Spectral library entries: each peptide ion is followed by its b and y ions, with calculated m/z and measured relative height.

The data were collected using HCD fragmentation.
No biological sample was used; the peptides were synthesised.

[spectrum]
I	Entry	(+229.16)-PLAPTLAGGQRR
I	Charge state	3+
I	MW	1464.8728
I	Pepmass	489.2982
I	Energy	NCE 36
175.119[45] "y1"
258.654[3] "y4^2"
287.164[7] "y5^2"
322.683[13] "y6^2"
327.223[6] "b1"
331.220[2] "y2"
379.225[10] "y7^2"
429.749[1] "y8^2"
440.307[31] "b2"
459.279[2] "y3"
478.275[29] "y9^2"
511.344[100] "b3"
513.794[18] "y10^2"
516.300[4] "y4"
570.336[8] "y11^2"
573.322[15] "y5"
608.397[2] "b4"
644.359[16] "y6"
646.388[15] "b11^2"
709.445[40] "b5"
757.443[4] "y7"
822.529[6] "b6"
858.490[2] "y8"
893.566[1] "b7"
955.543[8] "y9"
1026.580[2] "y10"
1139.664[1] "y11"

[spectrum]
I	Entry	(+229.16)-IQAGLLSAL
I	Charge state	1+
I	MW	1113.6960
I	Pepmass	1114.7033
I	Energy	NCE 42
132.102[1] "y1"
203.139[2] "y2"
343.254[96] "b1"
471.313[94] "b2"
542.350[40] "b3"
599.371[100] "b4"
712.456[32] "b5"
825.540[10] "b6"
912.572[3] "b7"

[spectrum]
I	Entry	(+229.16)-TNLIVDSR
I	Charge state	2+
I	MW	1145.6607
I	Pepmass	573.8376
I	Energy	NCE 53
175.119[37] "y1"
262.151[100] "y2"
331.218[16] "b1"
377.178[2] "y3"
445.261[51] "b2"
558.345[23] "b3"
671.429[3] "b4"

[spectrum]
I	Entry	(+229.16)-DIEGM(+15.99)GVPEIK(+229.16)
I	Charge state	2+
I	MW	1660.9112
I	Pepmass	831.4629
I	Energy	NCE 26
345.197[20] "b1"
376.276[28] "y1"
458.281[15] "b2"
489.360[22] "y2"
587.324[25] "b3"
618.402[2] "y3"
644.345[6] "b4"
715.455[100] "y4"
791.381[9] "b5"
814.524[5] "y5"
848.402[7] "b6"
871.545[13] "y6"
947.471[60] "b7"
1018.580[2] "y7"
1075.602[15] "y8"
1173.566[13] "b9"
1204.645[9] "y9"
1286.650[12] "b10"
1317.729[6] "y10"

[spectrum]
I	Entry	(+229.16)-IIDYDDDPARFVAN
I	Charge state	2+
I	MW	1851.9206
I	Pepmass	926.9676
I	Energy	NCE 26
343.254[14] "b1"
456.338[8] "b2"
571.365[31] "b3"
702.354[6] "b10^2"
734.429[2] "b4"
774.426[100] "y7"
775.888[3] "b11^2"
825.422[14] "b12^2"
849.456[15] "b5"
860.941[17] "b13^2"
889.453[19] "y8"
964.482[20] "b6"
1004.480[8] "y9"
1079.509[69] "b7"
1119.506[1] "y10"
1282.570[8] "y11"
1397.597[2] "y12"
1510.681[2] "y13"

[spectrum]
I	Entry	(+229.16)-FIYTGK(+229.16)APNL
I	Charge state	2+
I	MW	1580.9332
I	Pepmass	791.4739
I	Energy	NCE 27
343.198[25] "y3"
377.239[40] "b1"
414.235[7] "y4"
490.323[42] "b2"
584.860[23] "b6^2"
620.379[100] "b7^2"
653.386[21] "b3"
668.905[4] "b8^2"
725.927[45] "b9^2"
754.434[14] "b4"
771.493[4] "y5"
828.514[17] "y6"
929.562[16] "y7"
1092.625[33] "y8"
1168.713[6] "b6"
1205.709[19] "y9"
1239.750[12] "b7"

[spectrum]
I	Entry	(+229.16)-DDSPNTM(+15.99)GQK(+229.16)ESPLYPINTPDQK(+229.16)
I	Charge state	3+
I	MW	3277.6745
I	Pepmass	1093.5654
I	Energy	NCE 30
345.197[14] "b1"
376.276[12] "y1"
460.224[54] "b2"
504.334[75] "y2"
547.256[17] "b3"
571.324[13] "y8^2"
652.856[9] "y9^2"
716.414[59] "y4"
757.924[9] "y11^2"
774.890[8] "b10^2"
817.462[14] "y5"
839.411[18] "b11^2"
859.399[7] "b6"
882.927[34] "b12^2"
931.505[24] "y6"
987.996[30] "b14^2"
1006.435[6] "b7"
1044.589[13] "y7"
1069.527[81] "b15^2"
1118.054[5] "b16^2"
1137.131[8] "y16^2"
1141.641[100] "y8"
1174.596[12] "b17^2"
1231.617[8] "b18^2"
1282.141[7] "b19^2"
1304.705[18] "y9"
1388.181[10] "b21^2"
1514.842[15] "y11"
1601.874[6] "y12"

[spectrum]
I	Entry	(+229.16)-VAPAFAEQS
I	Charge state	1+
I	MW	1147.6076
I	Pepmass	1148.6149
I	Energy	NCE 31
234.108[4] "y2"
329.239[61] "b1"
363.151[2] "y3"
400.276[100] "b2"
497.328[7] "b3"
568.366[35] "b4"
581.257[2] "y5"
715.434[38] "b5"
749.346[18] "y7"
786.471[32] "b6"
820.384[12] "y8"
915.514[31] "b7"
1043.572[20] "b8"

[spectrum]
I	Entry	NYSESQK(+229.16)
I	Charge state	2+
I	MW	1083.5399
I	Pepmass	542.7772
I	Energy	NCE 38
278.114[39] "b2"
365.146[10] "b3"
376.276[57] "y1"
504.334[33] "y2"
591.366[86] "y3"
720.409[40] "y4"
807.441[100] "y5"